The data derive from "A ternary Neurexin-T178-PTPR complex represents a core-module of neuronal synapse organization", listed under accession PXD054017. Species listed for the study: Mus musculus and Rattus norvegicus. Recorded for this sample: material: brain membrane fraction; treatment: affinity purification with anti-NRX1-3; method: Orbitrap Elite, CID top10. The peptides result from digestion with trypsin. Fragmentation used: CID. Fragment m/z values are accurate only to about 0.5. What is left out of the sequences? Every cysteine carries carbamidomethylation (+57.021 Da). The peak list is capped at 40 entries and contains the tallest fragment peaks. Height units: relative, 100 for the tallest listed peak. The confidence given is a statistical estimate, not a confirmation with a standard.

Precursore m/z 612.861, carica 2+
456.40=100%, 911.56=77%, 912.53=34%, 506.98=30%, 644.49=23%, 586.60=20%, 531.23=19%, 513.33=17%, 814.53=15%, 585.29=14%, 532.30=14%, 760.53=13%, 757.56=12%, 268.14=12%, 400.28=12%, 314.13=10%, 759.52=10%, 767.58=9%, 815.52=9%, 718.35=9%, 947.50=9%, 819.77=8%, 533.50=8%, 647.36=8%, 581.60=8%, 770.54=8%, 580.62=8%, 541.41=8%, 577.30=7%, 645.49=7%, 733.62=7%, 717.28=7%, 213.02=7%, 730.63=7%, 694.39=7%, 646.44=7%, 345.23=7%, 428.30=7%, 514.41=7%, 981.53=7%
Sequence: (+27.99)-LATPGLMIRPK (0.80)
Neutral mass: 1223.707 Da
Assigned peaks:
456.40=100% = y8(2+), 911.56=77% = y8, 912.53=34% = y8+i, 506.98=30% = y9(2+), 644.49=23% = y5, 586.60=20% = unassigned, 531.23=19% = unassigned, 513.33=17% = y4, 814.53=15% = y7, 585.29=14% = unassigned, 532.30=14% = unassigned, 760.53=13% = unassigned, 757.56=12% = y6, 268.14=12% = unassigned, 400.28=12% = y3, 314.13=10% = b3, 759.52=10% = unassigned, 767.58=9% = unassigned, 815.52=9% = y7+i, 718.35=9% = unassigned, 947.50=9% = unassigned, 819.77=8% = unassigned, 533.50=8% = unassigned, 647.36=8% = unassigned, 581.60=8% = b6, 770.54=8% = unassigned, 580.62=8% = unassigned, 541.41=8% = unassigned, 577.30=7% = unassigned, 645.49=7% = y5+i, 733.62=7% = unassigned, 717.28=7% = unassigned, 213.02=7% = b2, 730.63=7% = unassigned, 694.39=7% = b7-18, 646.44=7% = unassigned, 345.23=7% = unassigned, 428.30=7% = unassigned, 514.41=7% = y4+i, 981.53=7% = b9